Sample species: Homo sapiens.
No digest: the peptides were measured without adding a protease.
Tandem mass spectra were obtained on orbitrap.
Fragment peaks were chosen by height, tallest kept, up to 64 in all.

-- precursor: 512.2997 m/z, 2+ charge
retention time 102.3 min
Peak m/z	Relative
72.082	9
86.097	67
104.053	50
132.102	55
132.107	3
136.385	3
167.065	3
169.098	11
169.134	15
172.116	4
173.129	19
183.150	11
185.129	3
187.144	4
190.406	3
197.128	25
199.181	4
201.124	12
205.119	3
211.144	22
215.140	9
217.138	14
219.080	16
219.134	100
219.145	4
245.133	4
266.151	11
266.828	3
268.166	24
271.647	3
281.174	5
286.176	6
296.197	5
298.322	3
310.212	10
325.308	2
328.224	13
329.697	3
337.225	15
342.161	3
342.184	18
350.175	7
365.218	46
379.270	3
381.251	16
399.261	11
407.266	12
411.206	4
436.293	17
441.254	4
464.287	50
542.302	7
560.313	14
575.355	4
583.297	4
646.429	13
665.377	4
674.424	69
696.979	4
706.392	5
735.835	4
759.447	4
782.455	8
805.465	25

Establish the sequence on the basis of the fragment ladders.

For the precursor at m/z 512.2997 in charge state 2+, the neutral mass is 1022.585 Da.

Take water plus a proton (19.018) as the start and read the y series from the C-terminus:
y1 132.102: +113.084 = L/I
y2 219.134: +87.032 = S
y3 350.175: +131.041 = M
y5 560.313: +210.138 = maybe L/I + P; order not shown
The gap from the last y ion to the whole peptide (MH+) is 463.28, which corresponds to an unassigned stretch

b series from the N-terminal end, starting value H+ (1.007):
b2 197.128: +196.121 = maybe P + V; order not shown
b3 268.166: +71.038 = A
b4 365.218: +97.052 = P
b5 464.287: +99.069 = V
b7 674.424: +210.137 = maybe L/I + P; order not shown
b8 805.465: +131.041 = M
From the last b ion up to MH+ less water: 200.12 = maybe L/I + S, or T + V; order not shown

Reading, N- to C-terminus: [196.121 Da]APV[210.137 Da]MSL (unresolved stretches are given as masses). Leu and Ile weigh the same, so both are written L.

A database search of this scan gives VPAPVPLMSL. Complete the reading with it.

Gap 196.121 -> VP (196.121)
Gap 210.137 -> PL (210.137)
Whole peptide: calculated 1022.583 Da, measured 1022.585.

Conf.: 99%
Matched peaks: imm. V 72.082; imm. L/I 86.097; imm. M 104.053; y1 132.102; internal PA 169.098; a2 169.134; internal PL-CO 183.150; b2 197.128; y2-H2O 201.124; internal PL 211.144; internal LM-CO 217.138; internal MS 219.080; y2 219.134; internal LM 245.133; internal PAP 266.151; b3 268.166; internal VPL 310.212; a4 337.225; internal PLM 342.184; y3 350.175; b4 365.218; internal PVPL 407.266; a5 436.293; internal VPLM 441.254; b5 464.287; y5-H2O 542.302; y5 560.313; internal PAPVPL 575.355; a7 646.429; b7 674.424; b8 805.465